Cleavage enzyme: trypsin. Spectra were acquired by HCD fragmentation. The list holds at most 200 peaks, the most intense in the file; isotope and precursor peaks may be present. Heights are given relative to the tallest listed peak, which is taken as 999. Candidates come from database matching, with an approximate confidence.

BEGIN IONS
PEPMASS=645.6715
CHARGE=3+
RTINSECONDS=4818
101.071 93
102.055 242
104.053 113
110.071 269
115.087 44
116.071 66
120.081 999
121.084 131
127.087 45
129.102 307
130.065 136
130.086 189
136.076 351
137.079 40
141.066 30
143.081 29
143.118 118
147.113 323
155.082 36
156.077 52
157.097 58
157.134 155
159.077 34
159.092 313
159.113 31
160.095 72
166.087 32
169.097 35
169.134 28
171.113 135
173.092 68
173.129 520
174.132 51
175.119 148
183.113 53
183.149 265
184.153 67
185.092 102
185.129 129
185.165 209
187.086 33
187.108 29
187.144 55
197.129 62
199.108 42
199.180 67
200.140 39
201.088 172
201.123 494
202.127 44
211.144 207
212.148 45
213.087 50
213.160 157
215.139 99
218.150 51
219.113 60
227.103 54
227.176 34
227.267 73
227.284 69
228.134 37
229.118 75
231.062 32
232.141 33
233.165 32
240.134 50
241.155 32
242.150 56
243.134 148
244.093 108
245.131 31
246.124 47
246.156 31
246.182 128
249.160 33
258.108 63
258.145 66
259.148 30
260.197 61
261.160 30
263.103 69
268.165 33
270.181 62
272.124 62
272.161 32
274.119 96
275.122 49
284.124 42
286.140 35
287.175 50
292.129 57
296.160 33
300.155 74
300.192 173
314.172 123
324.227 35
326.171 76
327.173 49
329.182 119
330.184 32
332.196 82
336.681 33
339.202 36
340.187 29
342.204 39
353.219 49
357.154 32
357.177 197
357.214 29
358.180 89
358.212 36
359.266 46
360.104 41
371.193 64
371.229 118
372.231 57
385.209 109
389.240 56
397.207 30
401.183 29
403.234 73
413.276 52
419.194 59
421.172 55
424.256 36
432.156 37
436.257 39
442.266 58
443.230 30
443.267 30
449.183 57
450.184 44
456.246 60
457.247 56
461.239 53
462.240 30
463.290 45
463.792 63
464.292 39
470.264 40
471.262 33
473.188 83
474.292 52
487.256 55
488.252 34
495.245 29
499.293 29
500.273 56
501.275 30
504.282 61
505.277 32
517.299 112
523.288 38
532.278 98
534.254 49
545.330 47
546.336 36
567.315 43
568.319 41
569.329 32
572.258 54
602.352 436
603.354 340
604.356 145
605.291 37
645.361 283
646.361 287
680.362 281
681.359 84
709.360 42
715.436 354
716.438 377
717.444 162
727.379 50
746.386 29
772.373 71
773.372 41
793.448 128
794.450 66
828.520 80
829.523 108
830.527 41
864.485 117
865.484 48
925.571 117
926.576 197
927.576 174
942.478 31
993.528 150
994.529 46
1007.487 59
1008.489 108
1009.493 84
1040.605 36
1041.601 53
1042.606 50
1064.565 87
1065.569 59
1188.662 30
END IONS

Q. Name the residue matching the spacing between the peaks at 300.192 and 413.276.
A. The match is leucine or isoleucine (L/I): gap 113.084, residue mass 113.084.

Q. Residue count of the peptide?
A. A total of 17 residues.

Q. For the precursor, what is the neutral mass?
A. The neutral mass is 1933.993 Da, from (m/z − 1.00728) × 3.

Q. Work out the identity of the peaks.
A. y1 = 147.113, y2 = 260.197, y3 = 389.240, y4 = 517.299, y5 = 680.362, y6 = 793.448, y7 = 864.485, y8 = 993.528, y9 = 1064.565, b2 = 201.123, b3 = 300.192, b4 = 413.276, b7 = 772.373, b9 = 942.478, y1-H2O = 129.102, y1-NH3 = 130.086, y3-H2O = 371.229, y4-H2O = 499.293, y4-NH3 = 500.273, b2-H2O = 183.113, a2 = 173.129, internal AEA = 272.124, internal DVA = 286.140, internal EAL-H2O = 296.160, internal VAE = 300.155, internal EAL = 314.172, internal VIE = 342.204, internal EDD = 360.104, internal QEL = 371.193, internal AEAL = 385.209, internal YQE = 421.172, internal IEDD = 473.188, internal LYQE = 534.254, Imm-Q = 101.071, Imm-E = 102.055, Imm-Y = 136.076, Imm-Y 13C = 137.079, a2 13C = 174.132, b2 13C = 202.127, y3-H2O 13C = 372.231, y4-NH3 13C = 501.275, y5 13C = 681.359, b7 13C = 773.372, y6 13C = 794.450, y7 13C = 865.484, y8 13C = 994.529, y9 13C = 1065.569

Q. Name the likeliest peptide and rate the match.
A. SLVIEDDVAEALYQELK
How sure: 99%

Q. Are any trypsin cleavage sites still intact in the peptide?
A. None present.

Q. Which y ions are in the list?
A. y1, y2, y3, y4, y5, y6, y7, y8 and y9.